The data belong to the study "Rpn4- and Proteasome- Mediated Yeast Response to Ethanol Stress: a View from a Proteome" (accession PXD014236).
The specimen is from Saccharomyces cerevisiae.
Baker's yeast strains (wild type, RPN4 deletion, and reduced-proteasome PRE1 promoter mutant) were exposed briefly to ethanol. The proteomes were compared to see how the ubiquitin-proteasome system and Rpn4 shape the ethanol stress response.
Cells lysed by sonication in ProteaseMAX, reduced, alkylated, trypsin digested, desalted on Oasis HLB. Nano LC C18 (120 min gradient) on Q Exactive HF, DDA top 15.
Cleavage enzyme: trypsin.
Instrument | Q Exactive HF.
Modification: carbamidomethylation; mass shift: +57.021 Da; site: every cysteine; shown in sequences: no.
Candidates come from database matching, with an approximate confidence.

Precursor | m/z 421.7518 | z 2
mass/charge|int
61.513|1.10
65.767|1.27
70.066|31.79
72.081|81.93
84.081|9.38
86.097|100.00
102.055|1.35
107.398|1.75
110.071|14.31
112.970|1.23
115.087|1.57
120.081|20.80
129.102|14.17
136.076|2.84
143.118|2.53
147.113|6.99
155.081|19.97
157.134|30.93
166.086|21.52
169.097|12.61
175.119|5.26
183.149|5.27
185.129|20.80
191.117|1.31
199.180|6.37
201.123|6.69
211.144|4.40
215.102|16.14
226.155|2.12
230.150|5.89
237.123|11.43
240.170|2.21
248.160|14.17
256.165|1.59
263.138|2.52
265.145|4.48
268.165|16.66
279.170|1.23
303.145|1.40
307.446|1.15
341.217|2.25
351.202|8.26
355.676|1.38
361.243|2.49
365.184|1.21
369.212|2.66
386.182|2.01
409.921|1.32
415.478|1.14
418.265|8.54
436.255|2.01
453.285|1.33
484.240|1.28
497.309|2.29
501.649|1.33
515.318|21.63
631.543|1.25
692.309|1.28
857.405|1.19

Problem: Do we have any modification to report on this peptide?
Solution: No, there is none to report.

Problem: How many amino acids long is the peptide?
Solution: Residue count: 8.

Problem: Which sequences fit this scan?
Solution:
* VDLPGLTK - strong, 90%
* VDLPGITK - very weak, 10%
These differ only by I and L, which have the same mass.

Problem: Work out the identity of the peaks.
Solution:
  147.113 y1
  248.160 y2
  361.243 y3
  418.265 y4
  515.318 y5
  215.102 b2
  129.102 y1-H2O
  230.150 y2-H2O
  201.123 y4-NH3^2
  497.309 y5-H2O
  155.081 internal-PG
  183.149 internal-LP-CO
  211.144 internal-LP
  268.165 internal-LPG
  369.212 internal-PGLT
  70.066 imm P
  72.081 imm V
  84.081 imm K-NH3
  86.097 imm L/I

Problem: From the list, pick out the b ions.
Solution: b2.

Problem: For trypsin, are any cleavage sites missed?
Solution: No, none.